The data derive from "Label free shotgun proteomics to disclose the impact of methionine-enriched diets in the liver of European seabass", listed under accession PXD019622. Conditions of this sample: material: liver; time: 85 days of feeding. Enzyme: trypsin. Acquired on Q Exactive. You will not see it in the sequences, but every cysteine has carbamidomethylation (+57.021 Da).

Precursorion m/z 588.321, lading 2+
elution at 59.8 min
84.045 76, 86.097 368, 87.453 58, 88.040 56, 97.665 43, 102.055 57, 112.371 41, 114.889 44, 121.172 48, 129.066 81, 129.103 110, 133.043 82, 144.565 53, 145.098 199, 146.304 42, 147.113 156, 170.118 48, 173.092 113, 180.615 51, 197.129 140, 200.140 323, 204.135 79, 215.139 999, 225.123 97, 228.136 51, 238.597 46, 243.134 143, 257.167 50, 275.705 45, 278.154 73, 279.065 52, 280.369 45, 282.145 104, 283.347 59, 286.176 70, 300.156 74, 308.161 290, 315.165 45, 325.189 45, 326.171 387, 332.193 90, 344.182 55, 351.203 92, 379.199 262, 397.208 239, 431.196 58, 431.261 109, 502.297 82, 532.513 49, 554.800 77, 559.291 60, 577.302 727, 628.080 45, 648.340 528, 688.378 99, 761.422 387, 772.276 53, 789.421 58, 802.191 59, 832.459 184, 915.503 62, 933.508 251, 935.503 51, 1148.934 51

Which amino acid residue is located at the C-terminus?
That is lysine (K).

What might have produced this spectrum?
EITALAPTTMK (very strong)

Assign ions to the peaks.
y1+ = 147.113; y2+ = 278.154; y3+ = 379.199; y5+ = 577.302; y6+ = 648.340; y7+ = 761.422; y8+ = 832.459; y9+ = 933.508; b2+ = 243.134; b3+ = 344.182; y1-H2O+ = 129.103; y5-H2O+ = 559.291; y9-H2O+ = 915.503; b2-H2O+ = 225.123; b3-H2O+ = 326.171; b4-H2O+ = 397.208; a1+ = 102.055; a2+ = 215.139; int. TA-CO = 145.098; int. TA = 173.092; int. PTT-H2O = 282.145; int. ITA = 286.176; int. PTT = 300.156; int. PTTM = 431.196; imm(E-H2O) = 84.045; imm(L/I) = 86.097
Probably co-isolated: NLCTWAVQGK, 2+, precursor 588.79. Ions: y2+ = 204.135; b2+ = 228.136; y3+ = 332.193; y4+ = 431.261; y5+ = 502.297; y6+ = 688.378; y7+ = 789.421